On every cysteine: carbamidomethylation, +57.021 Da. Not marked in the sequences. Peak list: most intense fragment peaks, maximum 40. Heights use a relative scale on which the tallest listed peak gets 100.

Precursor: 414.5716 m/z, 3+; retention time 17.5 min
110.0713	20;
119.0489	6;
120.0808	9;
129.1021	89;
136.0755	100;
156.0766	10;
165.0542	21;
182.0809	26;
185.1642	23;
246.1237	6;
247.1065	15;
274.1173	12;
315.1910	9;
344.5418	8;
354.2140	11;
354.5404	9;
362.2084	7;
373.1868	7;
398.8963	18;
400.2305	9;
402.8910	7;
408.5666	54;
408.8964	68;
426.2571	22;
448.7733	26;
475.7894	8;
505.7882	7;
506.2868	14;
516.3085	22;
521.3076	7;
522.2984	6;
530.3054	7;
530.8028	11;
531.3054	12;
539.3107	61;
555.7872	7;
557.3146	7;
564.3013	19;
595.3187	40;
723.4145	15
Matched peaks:
136.0755: Imm-Y
182.0809: y1
274.1173: b2-H2O
315.1910: b5-H2O 2+
362.2084: y6 2+
373.1868: b3-H2O
408.5666: p-H2O 3+
408.8964: p-NH3 3+
426.2571: y7 2+
475.7894: y8 2+
522.2984: b9-NH3 2+
557.3146: y9 2+
595.3187: y5
723.4145: y6
Ranked matches:
- QYVKKGSRIY, 0.99
Mods: none; Calculated monoisotopic mass: 1240.6928 Da; Precursor mass error: +0.1 ppm; Intensity explained: 46%; Cleavages seen: 6 of 9; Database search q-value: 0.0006; Protein match: Single-stranded DNA-binding protein, mitochondrial (SSBP1, Q04837); Residues: 100-109; Organism: Homo sapiens; Residues whose order the peaks leave open: G6-I9

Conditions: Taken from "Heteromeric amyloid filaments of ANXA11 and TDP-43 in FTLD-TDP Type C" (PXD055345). The sample was sourced from Homo sapiens. Sample details: material: prefrontal cortex, sarkosyl-insoluble filament extract; clinical group: FTLD-TDP type C; extract: sarkosyl-insoluble, chymotrypsin digest; fraction: 4. Digested with chymotrypsin. The fragmentation method was HCD, and the measurements were made on Q Exactive Plus.